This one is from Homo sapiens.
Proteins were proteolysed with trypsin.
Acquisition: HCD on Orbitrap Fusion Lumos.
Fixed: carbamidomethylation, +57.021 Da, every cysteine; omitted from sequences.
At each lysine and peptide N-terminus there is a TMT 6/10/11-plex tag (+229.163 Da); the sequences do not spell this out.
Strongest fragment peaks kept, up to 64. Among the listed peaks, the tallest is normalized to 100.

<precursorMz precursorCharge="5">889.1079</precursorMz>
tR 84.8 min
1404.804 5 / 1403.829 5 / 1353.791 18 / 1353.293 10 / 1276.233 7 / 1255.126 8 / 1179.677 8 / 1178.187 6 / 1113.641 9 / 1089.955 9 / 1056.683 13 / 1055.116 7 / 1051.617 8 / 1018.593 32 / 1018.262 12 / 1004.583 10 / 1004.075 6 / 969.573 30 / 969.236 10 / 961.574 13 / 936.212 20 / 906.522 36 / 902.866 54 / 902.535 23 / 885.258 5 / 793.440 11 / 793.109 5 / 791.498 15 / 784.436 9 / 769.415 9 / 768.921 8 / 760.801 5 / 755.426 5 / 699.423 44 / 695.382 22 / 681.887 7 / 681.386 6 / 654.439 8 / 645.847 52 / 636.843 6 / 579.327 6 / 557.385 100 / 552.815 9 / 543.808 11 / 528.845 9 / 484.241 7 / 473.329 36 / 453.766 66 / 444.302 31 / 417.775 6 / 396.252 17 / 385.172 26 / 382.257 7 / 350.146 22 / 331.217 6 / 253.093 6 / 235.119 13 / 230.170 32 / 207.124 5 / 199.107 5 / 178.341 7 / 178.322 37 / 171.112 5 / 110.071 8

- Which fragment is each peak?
  473.329 = y2; 699.423 = y4; 1056.683 = y5; 528.845 = y5^2+; 961.574 = y12^2+; 1353.293 = y17^2+; 902.535 = y17^3+; 1403.829 = y18^2+; 936.212 = y18^3+; 969.236 = y19^3+; 1018.262 = y20^3+; 331.217 = b1; 444.302 = b2; 557.385 = b3; 654.439 = b4; 791.498 = b5; 396.252 = b5^2+; 906.522 = b6; 453.766 = b6^2+; 552.815 = b8^2+; 645.847 = b10^2+; 695.382 = b11^2+; 768.921 = b12^2+; 543.808 = b8-H2O^2+; 579.327 = b9-H2O^2+; 636.843 = b10-H2O^2+; 171.112 = internal PT-CO; 199.107 = internal PT; 207.124 = internal PH-CO; 235.119 = internal PH; 253.093 = internal HD; 350.146 = internal PHD; 385.172 = internal DPTA; 484.241 = internal PTADV; 784.436 = internal PAEEK; 110.071 = H immonium; 230.170 = cleaved tag; 902.866 = y17^3+ isotope; 969.573 = y19^3+ isotope; 1018.593 = y20^3+ isotope; 1353.791 = y17^2+ isotope

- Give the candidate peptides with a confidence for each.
  TLLPHDPTADVFVTPAEEKPIEIQWVKPEPK (prob. 0.99)

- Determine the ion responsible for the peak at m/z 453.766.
  m/z 453.766 represents b6^2+, namely the first 6 residues (TLLPHD), charge 2+.

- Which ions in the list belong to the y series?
  y2, y4, y5, y12, y17, y18, y19 and y20.

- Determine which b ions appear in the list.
  b1, b2, b3, b4, b5, b6, b8, b10, b11 and b12.

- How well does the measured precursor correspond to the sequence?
  The deviation from the calculated m/z of 889.1097 is -2.0 ppm.